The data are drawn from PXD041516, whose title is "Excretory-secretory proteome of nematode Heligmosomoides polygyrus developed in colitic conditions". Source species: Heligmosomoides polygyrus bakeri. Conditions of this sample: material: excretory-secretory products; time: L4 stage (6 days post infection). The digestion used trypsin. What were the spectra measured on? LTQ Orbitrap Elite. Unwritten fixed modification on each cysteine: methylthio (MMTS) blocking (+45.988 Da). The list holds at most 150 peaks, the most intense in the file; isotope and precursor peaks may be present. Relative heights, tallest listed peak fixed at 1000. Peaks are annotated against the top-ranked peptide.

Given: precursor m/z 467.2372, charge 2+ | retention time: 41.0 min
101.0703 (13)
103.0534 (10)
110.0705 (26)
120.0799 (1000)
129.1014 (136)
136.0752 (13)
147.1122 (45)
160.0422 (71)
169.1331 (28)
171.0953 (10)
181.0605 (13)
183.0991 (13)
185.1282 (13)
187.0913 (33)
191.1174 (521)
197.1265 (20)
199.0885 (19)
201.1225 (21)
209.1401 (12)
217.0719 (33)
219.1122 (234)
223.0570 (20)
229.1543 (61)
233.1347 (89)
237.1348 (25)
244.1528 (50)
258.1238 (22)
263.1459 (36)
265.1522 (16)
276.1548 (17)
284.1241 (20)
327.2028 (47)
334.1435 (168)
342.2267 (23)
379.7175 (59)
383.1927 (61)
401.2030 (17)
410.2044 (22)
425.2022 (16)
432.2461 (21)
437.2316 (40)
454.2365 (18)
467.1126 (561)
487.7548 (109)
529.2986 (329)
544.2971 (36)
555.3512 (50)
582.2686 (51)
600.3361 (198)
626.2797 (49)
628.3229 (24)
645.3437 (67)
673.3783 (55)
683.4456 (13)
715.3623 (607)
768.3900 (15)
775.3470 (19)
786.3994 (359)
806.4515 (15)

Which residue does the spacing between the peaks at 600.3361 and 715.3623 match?
With a residue mass of 115.0269, aspartate (D) matches the gap of 115.0262.

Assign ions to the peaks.
F immonium	120.0799
y(7)	715.3623
a(2)	191.1174
y(8)	786.3994
y(5)	529.2986
b(2)	219.1122
y(6)	600.3361
b(3)	334.1435
y(1)-H2O	129.1014
int. DAPV	383.1927
y(1)	147.1122
int. PV-CO	169.1331
y(4)	432.2461
int. PV	197.1265
int. DAP	284.1241
y(2)	276.1548
y(5) 2+	265.1522
y(8)-H2O	768.3900

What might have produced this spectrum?
  FADAPVGEK - 0.99

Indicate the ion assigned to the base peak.
Peak at m/z 120.0799, assigned F immonium: the immonium ion of phenylalanine.

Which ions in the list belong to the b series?
b2 and b3.

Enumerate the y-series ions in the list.
y1, y2, y4, y5, y6, y7 and y8.